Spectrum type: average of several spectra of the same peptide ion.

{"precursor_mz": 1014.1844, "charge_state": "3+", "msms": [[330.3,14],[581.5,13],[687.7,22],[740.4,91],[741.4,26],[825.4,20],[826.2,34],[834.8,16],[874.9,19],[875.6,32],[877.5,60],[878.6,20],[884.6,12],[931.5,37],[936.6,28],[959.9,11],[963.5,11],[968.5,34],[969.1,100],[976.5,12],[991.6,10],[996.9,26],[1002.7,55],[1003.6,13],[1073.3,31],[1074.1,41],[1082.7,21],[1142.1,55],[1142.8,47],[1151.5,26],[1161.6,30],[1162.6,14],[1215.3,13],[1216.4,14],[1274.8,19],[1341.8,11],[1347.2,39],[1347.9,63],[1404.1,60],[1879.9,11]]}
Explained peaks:
b3-H2O 330.3
y11²⁺ 581.5
y13²⁺ 687.7
y7 740.4
y7 isotope 741.4
b14-H2O²⁺ 825.4
b14²⁺ 834.8
b15-H2O²⁺ 874.9
y8 877.5
y8 isotope 878.6
b16-H2O²⁺ 931.5
y25³⁺ 936.6
b17-H2O²⁺ 959.9
b17²⁺ 969.1
y9 976.5
b8-H2O 991.6
y20²⁺ 1073.3
b19²⁺ 1082.7
b20-H2O²⁺ 1142.1
b20²⁺ 1151.5
y11 1161.6
y11 isotope 1162.6
y22²⁺ 1215.3
y12 1274.8
y24²⁺ 1347.2
y25²⁺ 1404.1
b16 1879.9
Possible identities:
* HPIYTHFLSQEAQDVIGQVHPQTAPAR (fairly confident, 90%)
Modified residues: none
Formula: C136H206N40O40
Bonds covered: 11 of 26

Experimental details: The sample is from Escherichia coli. The experiment used CID for fragmentation. MS2 resolution: low (0.5 m/z tolerance).